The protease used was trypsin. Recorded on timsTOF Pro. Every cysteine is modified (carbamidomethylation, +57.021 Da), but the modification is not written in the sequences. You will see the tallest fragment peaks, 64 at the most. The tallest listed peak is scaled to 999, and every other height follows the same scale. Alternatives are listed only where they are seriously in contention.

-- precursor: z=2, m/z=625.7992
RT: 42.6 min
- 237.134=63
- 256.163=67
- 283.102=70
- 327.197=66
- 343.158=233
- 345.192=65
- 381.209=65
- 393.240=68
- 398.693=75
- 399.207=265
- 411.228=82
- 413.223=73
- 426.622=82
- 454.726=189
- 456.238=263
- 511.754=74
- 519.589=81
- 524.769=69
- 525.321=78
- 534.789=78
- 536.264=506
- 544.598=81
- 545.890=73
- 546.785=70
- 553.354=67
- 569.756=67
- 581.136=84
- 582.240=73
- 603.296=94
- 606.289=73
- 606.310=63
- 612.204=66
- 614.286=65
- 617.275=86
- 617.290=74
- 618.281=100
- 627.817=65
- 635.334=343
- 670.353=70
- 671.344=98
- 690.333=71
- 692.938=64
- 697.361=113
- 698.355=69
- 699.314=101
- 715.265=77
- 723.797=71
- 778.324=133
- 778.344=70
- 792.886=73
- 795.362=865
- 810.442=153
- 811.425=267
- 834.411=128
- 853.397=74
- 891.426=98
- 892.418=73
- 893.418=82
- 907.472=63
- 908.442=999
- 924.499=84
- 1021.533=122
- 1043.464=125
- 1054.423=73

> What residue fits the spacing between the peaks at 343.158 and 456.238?
For a gap of 113.080, the match is leucine or isoleucine (L/I), with residue mass 113.084.

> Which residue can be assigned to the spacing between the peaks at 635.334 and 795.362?
Difference 160.028, in line with cysteine (C) with carbamidomethylation (residue mass 160.031).

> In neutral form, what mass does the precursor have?
Subtract 1.00728 from the m/z and multiply the result by 2: 1249.584 Da.

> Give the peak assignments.
y7 at 908.442; y6 at 795.362; y4 at 536.264; y5 at 635.334; y3 at 399.207; b4 at 456.238; b3 at 343.158; y7²⁺ at 454.726; y8 at 1021.533; y7-NH3 at 891.426; prec-NH3²⁺ at 617.290; int VH at 237.134

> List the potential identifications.
DNILCVHSHR
Reliability: secure